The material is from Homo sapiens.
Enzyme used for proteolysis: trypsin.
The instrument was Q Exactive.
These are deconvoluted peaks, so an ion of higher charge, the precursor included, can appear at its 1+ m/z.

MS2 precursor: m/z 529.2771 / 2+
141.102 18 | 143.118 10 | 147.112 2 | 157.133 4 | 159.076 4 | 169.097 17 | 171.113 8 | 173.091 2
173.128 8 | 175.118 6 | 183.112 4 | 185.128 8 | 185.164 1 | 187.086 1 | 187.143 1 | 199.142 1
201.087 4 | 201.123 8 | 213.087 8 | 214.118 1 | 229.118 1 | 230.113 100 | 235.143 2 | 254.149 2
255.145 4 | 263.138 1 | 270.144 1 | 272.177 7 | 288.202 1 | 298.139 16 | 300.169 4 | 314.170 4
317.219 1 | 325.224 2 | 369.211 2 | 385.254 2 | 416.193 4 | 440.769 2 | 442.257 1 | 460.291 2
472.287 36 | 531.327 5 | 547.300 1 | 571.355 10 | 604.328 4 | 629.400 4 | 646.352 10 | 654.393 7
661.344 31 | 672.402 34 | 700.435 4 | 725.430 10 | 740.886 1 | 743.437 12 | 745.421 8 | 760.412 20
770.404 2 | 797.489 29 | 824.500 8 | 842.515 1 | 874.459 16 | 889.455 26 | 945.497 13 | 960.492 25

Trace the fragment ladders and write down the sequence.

Precursor record: m/z 529.2771 | charge 2+ | neutral mass 1056.540 Da.

y ions, from the C-terminus, starting at water plus a proton (19.018):
y1 175.118: +156.100 = R
y2 288.202: +113.084 = L/I
y4 547.300: +259.098 = a gap consistent with C + R, or M + Q
y5 604.328: +57.028 = G
y6 661.344: +57.016 = G
y7 760.412: +99.068 = V
y8 889.455: +129.043 = E
y9 960.492: +71.037 = A
Beyond the last y ion, up to the whole peptide (MH+): 97.05 = P

Starting from a proton (1.007), the b series reads from the N-terminus:
b2 169.097: +168.090 = a gap consistent with A + P
b3 298.139: +129.042 = E

What the steps support is PAEVGG[259.098]LR; they leave the rest open. Read L as L or I.

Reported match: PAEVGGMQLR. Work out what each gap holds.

259.098 = MQ (calculated 259.099)
The peptide's calculated mass is 1056.539 Da.

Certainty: 99%
Ions assigned:
ion	m/z
a2	141.102
b2	169.097
y1	175.118
internal VGG	214.118
a3	270.144
y2	288.202
b3	298.139
y4	547.300
y5	604.328
y6	661.344
y7	760.412
y8	889.455
y9	960.492